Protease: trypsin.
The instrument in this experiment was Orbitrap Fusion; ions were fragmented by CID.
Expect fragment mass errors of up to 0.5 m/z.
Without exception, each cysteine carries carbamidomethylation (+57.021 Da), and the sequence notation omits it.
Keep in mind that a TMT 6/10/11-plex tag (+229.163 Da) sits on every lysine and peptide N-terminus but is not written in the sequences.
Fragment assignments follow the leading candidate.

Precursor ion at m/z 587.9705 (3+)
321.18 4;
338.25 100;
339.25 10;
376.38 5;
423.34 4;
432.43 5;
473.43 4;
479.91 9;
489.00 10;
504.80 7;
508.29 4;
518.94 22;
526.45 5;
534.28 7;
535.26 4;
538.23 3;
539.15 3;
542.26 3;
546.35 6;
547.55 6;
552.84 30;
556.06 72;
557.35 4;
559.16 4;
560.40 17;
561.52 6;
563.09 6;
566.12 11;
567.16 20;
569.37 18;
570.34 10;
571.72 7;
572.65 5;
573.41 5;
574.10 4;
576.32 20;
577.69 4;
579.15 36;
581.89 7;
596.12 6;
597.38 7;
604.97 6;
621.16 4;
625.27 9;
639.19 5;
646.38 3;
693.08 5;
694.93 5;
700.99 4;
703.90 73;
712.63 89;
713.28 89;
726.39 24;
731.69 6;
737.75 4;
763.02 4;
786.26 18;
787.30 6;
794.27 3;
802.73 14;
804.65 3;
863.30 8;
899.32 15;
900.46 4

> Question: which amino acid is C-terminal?
Residue: arginine (R).

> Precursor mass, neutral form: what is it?
The calculation (m/z − 1.00728) × 3 returns 1760.890 Da.

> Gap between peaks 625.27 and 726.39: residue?
The spacing of 101.12 matches threonine (T), whose residue mass is 101.05.

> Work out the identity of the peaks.
y2: 338.25
y5: 625.27
y6: 726.39
y7: 863.30
y8^2: 489.00
b6: 786.26
b7: 899.32
b8^2: 518.94
b9^2: 569.37
b12^2: 713.28
y8-18^2: 479.91
b12-18^2: 703.90
b4 or b9-18^2: 560.40
b6 M+1: 787.30
b7 M+1: 900.46

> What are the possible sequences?
GTATPELHTATDYR (prob. 99%)

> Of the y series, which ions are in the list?
y2, y5, y6, y7 and y8.

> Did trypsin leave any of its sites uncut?
There are none.